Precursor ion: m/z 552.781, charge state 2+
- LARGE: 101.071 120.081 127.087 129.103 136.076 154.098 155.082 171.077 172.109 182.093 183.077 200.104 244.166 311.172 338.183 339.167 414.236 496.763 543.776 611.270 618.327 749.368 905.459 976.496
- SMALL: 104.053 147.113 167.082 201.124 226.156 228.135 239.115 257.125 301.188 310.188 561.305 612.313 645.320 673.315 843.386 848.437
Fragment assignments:
a1 101.071
imm(M) 104.053
imm(F) 120.081
int. GP-CO 127.087
y1-H2O 129.103
y1 147.113
int. GP 155.082
int. P(+15.99)G 171.077
a2 172.109
b2-H2O 182.093
b2-NH3 183.077
b2 200.104
y2-H2O 226.156
int. AGV 228.135
b3-H2O 239.115
y2 244.166
b3 257.125
y3 301.188
b4-H2O 338.183
b4-NH3 339.167
y4 414.236
precursor-H2O^2+ 543.776
y5 561.305
y6 618.327
b7-H2O 673.315
y7 749.368
b9-H2O 843.386
y8 848.437
y9 905.459
y10 976.496
Likeliest peptide: QAGVMGFP(+15.99)GPK, 0.99
Elemental formula: C49H77N13O14S | Theoretical neutral mass: 1103.5434 Da | Observed mass: 1103.547 Da | Specificity: one end was not made by the enzyme

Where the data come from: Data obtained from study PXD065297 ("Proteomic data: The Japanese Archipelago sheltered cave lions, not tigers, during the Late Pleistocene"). Conditions of this sample: organism: Panthera tigris; material: bone; setting: modern museum specimen; extract: ammonium bicarbonate extraction, trypsin digestion. Enzyme: trypsin. Fragmentation by HCD; spectra measured on Orbitrap Exploris 480.